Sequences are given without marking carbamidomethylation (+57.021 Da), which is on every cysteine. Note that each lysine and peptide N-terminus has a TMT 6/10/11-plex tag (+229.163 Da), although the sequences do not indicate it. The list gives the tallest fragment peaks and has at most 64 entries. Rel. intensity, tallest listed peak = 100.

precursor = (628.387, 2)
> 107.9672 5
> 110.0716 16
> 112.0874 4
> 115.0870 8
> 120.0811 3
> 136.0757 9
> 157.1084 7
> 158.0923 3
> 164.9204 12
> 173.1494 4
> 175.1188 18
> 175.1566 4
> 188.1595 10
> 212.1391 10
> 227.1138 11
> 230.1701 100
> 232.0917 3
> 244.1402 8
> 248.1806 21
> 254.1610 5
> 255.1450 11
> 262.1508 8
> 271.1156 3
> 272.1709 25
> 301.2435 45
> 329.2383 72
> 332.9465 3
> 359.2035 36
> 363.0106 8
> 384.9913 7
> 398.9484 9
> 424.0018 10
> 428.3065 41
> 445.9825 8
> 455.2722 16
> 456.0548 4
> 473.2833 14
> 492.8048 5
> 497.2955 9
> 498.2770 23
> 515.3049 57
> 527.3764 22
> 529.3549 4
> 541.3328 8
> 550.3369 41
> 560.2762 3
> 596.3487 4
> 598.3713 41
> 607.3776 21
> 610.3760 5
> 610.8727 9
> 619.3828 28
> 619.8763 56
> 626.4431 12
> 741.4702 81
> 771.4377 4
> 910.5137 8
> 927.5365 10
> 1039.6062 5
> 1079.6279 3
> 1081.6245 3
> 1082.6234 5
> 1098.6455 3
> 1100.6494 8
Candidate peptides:
  VVVVDSRPR, very strong, 99%
Mods: only the fixed ones | Theoretical neutral mass: 1254.7611 Da | Intensity explained: 62% | Bond coverage: 7 of 8 | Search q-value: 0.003 | Observed mass: 1254.759 Da | Stretches of unproven order: S6-R7
Annotated peaks: 230.1701 = intact tag; 741.4702 = b5; 329.2383 = b1; 515.3049 = y4; 619.8763 = precursor-NH3(2+); 301.2435 = a1; 428.3065 = b2; 619.3828 = precursor-H2O(2+); 272.1709 = y2; 498.2770 = y4-NH3; 527.3764 = b3; 175.1188 = y1; 626.4431 = b4; 255.1450 = y2-NH3; 927.5365 = y8; 497.2955 = y4-H2O; 541.3328 = b8(2+); 910.5137 = y8-NH3; 244.1402 = int SR; 157.1084 = y1-H2O; 254.1610 = y2-H2O; 492.8048 = b7(2+); 112.0874 = imm. R-NH3; 158.0923 = y1-NH3

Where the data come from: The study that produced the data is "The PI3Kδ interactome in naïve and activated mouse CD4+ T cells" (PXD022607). This one is from Mus musculus. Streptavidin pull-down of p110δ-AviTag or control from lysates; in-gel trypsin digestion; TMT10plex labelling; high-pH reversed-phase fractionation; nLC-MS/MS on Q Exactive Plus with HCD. Conditions of this sample: material: CD4+ T cell blasts; extract: streptavidin affinity purification; mixed: p110δ-AviTag vs control pull-down, unstimulated vs TCR-stimulated. Proteins were cut into peptides with trypsin. The mass spectrometer used was Q Exactive Plus, with HCD as the fragmentation method.